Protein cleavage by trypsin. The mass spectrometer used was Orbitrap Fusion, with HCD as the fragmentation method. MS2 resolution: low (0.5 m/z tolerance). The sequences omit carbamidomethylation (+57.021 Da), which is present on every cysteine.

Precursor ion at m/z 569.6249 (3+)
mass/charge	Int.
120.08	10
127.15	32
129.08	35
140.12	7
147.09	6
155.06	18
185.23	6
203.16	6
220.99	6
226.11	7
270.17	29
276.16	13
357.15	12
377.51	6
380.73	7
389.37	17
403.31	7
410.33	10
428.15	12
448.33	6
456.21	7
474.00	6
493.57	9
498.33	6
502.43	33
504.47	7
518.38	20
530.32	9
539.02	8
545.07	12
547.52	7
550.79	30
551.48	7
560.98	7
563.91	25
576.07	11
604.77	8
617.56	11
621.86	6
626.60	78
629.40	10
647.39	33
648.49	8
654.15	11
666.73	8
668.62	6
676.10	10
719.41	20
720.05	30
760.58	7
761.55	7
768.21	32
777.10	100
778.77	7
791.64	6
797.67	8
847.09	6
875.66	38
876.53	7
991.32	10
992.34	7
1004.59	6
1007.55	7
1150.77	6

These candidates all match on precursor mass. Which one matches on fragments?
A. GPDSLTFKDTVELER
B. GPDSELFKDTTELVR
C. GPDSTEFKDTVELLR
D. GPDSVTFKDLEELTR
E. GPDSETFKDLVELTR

D. In terms of matched b and y ions, the counts are 6 for A, 7 for B, 10 for C, 20 for D and 11 for E.

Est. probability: 99%
What each peak is: 120.08 (F immonium), 127.15 (a2), 155.06 (b2), 270.17 (b3), 276.16 (y2), 357.15 (b4), 380.73 (y6++), 389.37 (y3), 456.21 (b5), 493.57 (y8-H2O++), 502.43 (y8++), 518.38 (y4), 550.79 (y14+++), 563.91 (p-H2O+++), 576.07 (y9++), 617.56 (y10-H2O++), 626.60 (y10++), 629.40 (y5-H2O), 647.39 (y5), 648.49 (y5 isotope), 676.10 (y11++), 719.41 (y12++), 760.58 (y6), 777.10 (y13++), 875.66 (y7), 876.53 (y7 isotope), 1150.77 (y9)